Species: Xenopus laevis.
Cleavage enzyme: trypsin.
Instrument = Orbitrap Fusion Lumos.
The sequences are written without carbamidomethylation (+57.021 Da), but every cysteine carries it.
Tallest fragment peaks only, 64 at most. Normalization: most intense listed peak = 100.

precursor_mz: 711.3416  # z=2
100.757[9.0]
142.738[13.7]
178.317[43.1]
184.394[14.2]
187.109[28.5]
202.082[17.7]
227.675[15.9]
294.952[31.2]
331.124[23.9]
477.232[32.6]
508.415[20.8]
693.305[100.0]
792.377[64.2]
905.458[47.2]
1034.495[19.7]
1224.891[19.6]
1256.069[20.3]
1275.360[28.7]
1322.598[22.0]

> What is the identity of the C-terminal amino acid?
K = lysine.

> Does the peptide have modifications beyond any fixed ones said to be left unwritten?
Nope.

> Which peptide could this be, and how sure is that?
VSSNELVSEENSK
Confidence: 0.99

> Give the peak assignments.
187.109 is b2, 202.082 is int. SN, 331.124 is int. SNE, 477.232 is y4, 693.305 is y6, 792.377 is y7, 905.458 is y8, 1034.495 is y9, 1322.598 is y12

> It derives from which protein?
Nuclear mitotic apparatus protein 1 S homeolog isoform X1 (numa1.S, A0A1L8HBI9), residues 714 to 726.

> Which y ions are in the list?
y4, y6, y7, y8, y9 and y12.

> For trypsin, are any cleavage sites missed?
No.

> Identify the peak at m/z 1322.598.
m/z: 1322.598 | Ion: y12 | Description: the last 12 residues (SSNELVSEENSK), charge 1+